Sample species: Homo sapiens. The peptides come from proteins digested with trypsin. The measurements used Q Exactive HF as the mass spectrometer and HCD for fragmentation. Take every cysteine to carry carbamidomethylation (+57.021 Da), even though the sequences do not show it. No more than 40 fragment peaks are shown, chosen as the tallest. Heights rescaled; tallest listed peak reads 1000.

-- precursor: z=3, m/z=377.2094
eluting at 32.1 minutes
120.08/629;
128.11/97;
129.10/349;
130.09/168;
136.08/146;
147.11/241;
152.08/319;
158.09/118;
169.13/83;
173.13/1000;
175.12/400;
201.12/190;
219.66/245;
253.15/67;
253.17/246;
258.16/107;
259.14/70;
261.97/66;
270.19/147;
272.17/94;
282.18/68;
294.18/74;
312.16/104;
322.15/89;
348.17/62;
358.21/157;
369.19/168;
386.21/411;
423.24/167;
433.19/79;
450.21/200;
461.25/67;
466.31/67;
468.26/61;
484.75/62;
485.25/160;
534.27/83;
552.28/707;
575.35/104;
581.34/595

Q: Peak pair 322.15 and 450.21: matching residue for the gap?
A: Observed 128.06, residue mass 128.06, matched to glutamine (Q).

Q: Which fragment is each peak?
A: y1 at 175.12, y2 at 322.15, y3 at 450.21, b2 at 270.19, b4 at 466.31, b5 at 581.34, y1-17 at 158.09, y2-64 at 258.16, y3-64 at 386.21, y3-17 at 433.19, b2-17 at 253.17, int PVD at 312.16, int RPVD at 468.26

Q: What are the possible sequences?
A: LRPVDVQM(+15.99)R
How sure: 99%
Competing matches: none close

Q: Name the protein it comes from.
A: Serine/threonine-protein kinase TBK1 (TBK1, Q9UHD2), residues 46 to 54.

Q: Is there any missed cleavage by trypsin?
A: No missed sites.

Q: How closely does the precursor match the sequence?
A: Using the theoretical m/z of 377.2097, one obtains an error of -0.9 ppm.